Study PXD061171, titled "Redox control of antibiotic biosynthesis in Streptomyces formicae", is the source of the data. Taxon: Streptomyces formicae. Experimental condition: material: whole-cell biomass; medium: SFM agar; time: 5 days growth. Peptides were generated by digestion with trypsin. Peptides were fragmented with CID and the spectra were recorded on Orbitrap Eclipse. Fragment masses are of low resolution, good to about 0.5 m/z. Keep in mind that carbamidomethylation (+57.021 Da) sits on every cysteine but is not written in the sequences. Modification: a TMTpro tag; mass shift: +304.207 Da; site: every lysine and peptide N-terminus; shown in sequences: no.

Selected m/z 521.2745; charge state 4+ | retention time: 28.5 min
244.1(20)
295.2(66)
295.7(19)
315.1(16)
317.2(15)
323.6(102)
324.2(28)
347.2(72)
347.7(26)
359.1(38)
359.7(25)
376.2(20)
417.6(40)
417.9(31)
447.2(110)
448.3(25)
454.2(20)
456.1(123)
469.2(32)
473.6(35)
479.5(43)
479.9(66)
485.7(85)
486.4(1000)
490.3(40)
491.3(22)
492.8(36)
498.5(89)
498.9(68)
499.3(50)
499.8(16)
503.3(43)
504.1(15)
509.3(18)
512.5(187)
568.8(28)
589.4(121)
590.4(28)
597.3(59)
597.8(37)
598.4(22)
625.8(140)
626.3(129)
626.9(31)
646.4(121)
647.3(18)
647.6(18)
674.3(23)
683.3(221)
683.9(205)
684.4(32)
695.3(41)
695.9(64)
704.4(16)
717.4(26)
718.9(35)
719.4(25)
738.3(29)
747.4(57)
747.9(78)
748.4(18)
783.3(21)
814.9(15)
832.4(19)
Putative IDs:
1. AAAAGADGGTGREPAAHAAR 99%
Mods: only the fixed ones | Chemical formula: C79[13C]7H141N29[15N]2O29 | Monoisotopic mass: 2081.0687 Da | Error: +0.1 ppm | Share of listed intensity explained: 26% | Bonds covered: 7 of 19 | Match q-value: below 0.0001 | From protein: Oxidoreductase, N-terminal:Oxidoreductase, C-terminal (KY5_0713, A0A291Q1X2) | Position in protein: 317-336 | Precursor neutral mass: 2081.069 Da | Order taken from the database: A1-A2, T10-R20
Annotation: b2 (447.2); b2 isotope (448.3); y14+++ (456.1); y11++ (568.8); b4 (589.4); b4 isotope (590.4); y12++ (597.3); y13++ (625.8); b5 (646.4); b5 isotope (647.3); y14++ (683.3); b6 (717.4); y15++ (718.9); y16++ (747.4)